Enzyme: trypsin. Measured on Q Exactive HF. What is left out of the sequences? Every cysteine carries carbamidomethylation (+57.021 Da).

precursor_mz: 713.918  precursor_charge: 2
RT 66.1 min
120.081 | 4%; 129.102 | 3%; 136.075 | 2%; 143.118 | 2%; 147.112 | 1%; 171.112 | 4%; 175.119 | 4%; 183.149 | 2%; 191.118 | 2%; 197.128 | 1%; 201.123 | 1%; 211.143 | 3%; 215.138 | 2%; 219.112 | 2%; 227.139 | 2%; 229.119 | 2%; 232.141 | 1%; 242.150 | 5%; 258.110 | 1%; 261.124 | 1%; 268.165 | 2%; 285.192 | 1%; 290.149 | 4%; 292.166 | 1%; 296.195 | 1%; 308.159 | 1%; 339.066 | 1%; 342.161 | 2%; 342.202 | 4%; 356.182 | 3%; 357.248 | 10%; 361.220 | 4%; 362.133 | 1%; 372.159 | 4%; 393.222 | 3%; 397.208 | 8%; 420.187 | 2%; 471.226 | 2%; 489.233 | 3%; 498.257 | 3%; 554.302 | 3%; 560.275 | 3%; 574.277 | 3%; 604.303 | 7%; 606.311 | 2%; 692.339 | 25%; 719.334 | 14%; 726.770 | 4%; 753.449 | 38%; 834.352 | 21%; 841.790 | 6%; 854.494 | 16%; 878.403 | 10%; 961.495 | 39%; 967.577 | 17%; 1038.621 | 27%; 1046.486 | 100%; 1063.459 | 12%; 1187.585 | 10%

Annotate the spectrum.
147.112 -> y1 +K, 357.248 -> y3 +PI, 753.449 -> y7, 854.494 -> y8 +T, 967.577 -> y9 +L, 1038.621 -> y10 +A, 171.112 -> b2 +AV, 242.150 -> b3 +A, 129.102 -> y1-H2O, 143.118 -> a2, 268.165 -> internal PGL, 290.149 -> internal AFA, 397.208 -> internal PGLE, 120.081 -> Imm-F

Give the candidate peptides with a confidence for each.
1) AVAFALTPGLEPIK 0.99